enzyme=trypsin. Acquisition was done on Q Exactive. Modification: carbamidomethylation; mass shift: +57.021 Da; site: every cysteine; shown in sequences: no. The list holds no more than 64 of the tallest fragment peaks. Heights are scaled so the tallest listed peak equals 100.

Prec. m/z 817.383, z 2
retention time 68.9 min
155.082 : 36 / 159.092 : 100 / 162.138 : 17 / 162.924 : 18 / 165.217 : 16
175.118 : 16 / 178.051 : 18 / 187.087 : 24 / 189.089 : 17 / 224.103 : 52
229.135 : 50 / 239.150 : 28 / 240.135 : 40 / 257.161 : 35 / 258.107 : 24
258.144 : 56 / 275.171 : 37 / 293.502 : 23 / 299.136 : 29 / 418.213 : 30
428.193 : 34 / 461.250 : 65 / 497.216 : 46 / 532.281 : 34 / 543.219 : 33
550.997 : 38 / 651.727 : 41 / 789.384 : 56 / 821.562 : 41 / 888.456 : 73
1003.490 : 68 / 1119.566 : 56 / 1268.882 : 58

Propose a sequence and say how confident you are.
GPSGFNADVQEAWQK - very strong

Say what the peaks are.
- 155.082: b2
- 159.092: imm W
- 224.103: b3-H2O
- 257.161: y2-H2O
- 258.107: internal QE
- 258.144: y2-NH3
- 275.171: y2
- 299.136: b4
- 428.193: b5-H2O
- 461.250: y3
- 532.281: y4
- 543.219: b6-NH3
- 789.384: y6
- 888.456: y7
- 1003.490: y8

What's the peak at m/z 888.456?
Ion y7 is the peak at m/z 888.456: the last 7 residues (VQEAWQK), charge 1+.

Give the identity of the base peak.
m/z 159.092 is assigned as imm W, that is, the immonium ion of tryptophan.

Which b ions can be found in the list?
b2 and b4.